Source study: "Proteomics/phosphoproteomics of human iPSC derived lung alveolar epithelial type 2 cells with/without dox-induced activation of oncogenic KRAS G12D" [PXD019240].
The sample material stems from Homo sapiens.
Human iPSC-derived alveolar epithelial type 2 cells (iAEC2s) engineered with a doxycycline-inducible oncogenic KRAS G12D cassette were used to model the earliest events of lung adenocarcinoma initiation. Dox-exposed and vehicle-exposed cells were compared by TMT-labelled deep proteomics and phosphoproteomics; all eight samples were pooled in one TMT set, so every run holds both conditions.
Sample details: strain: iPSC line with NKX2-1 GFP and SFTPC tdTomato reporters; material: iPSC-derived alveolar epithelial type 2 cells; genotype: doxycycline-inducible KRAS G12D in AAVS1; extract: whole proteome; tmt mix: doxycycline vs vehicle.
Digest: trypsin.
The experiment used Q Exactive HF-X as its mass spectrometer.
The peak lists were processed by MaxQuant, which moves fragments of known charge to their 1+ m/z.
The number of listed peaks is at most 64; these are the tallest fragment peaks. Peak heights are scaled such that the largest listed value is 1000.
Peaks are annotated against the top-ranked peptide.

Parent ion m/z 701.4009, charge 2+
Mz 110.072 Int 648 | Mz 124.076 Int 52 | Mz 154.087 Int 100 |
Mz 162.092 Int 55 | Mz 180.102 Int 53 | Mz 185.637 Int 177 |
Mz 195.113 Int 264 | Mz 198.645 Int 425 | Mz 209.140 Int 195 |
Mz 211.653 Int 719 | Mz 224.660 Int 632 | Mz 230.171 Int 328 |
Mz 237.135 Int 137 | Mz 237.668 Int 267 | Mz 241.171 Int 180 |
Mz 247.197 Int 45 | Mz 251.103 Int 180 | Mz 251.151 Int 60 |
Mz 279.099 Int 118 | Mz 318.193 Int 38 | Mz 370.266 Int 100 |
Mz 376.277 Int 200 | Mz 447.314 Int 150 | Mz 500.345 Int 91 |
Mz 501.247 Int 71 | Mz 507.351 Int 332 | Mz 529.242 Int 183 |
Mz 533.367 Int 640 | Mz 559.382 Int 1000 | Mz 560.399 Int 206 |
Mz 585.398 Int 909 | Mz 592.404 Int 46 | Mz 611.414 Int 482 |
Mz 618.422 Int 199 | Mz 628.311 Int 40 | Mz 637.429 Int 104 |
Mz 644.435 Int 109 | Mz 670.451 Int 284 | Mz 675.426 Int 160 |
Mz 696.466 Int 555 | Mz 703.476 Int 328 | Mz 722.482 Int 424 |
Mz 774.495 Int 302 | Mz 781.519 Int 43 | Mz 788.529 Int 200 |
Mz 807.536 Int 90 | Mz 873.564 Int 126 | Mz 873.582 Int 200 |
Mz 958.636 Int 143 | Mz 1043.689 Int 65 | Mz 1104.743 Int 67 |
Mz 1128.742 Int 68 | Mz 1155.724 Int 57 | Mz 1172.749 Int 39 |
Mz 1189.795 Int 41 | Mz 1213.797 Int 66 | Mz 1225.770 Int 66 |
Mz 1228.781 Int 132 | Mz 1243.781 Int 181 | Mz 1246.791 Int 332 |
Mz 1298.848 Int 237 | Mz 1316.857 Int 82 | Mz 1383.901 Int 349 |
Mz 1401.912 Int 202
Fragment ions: 110.072 [imm. H], 230.171 [intact tag], 774.495 [y(5)], 560.399 [y(3)], 376.277 [y(1)], 529.242 [b(4)], 251.103 [a(2)], 675.426 [y(4)], 447.314 [y(2)], 873.564 [y(6)], 279.099 [b(2)], 501.247 [a(4)], 628.311 [b(5)]
Best candidate: DYIHVVDLAK(tmt) (probable, 95%)
PTMs: a TMT 6/10/11-plex tag on K10; Chemical formula: C62[13C]4H105N14[15N]O18; Monoisotopic mass: 1400.7867 Da; Precursor error: +0.4 ppm; Intensity explained: 19%; Bond coverage: 7 of 9; Organism: Homo sapiens; Observed mass: 1400.787 Da; Order not shown by the fragments: D1-Y2, I3-H4